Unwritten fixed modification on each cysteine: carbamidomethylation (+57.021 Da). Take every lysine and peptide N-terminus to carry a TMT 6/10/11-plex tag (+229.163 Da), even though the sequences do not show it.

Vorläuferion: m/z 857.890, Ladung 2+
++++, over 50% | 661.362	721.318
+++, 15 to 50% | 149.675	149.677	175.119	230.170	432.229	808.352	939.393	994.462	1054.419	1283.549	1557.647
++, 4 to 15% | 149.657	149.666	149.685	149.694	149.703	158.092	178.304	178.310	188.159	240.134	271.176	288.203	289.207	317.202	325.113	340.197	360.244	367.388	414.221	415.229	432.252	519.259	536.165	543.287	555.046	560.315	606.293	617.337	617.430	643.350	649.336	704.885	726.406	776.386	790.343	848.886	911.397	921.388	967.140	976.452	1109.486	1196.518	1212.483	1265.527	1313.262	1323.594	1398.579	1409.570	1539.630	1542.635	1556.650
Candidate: SDSSDSMDTGAGSIR [0.99]
Mods: only the fixed ones | Chemical formula: C63[13C]4H112N19[15N]O30S | Backbone bonds with an ion: 13 of 14 | Source protein: ATPase inhibitor, mitochondrial (Atp5if1, O35143) | Species: Mus musculus | Stretches of unproven order: G12-S13
Interpreted peaks: 158.09 y1-NH3 | 175.12 y1 | 230.17 tag ion | 271.18 y2-NH3 | 288.20 y2 | 289.21 a1 | 317.20 b1 | 414.22 b2-H2O | 415.23 y4-NH3 | 432.23 b2 | 432.25 y4 | 519.26 b3 | 543.29 y6-NH3 | 560.32 y6 | 606.29 b4 | 643.35 y7-H2O | 661.36 y7 | 721.32 b5 | 776.39 y8 | 790.34 b6-H2O | 808.35 b6 | 848.89 precursor-H2O(2+) | 911.40 a7 | 921.39 b7-H2O | 939.39 b7 | 976.45 y10-H2O | 994.46 y10 | 1054.42 b8 | 1109.49 y11 | 1196.52 y12 | 1212.48 b10 | 1398.58 y14 | 1409.57 b13-H2O

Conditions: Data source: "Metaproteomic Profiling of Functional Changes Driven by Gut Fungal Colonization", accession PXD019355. Taxon: Mus musculus. Recorded for this sample: material: jejunal tissue. Protease for the digest: trypsin. Precursors were fragmented using HCD; instrument: Orbitrap Fusion Lumos.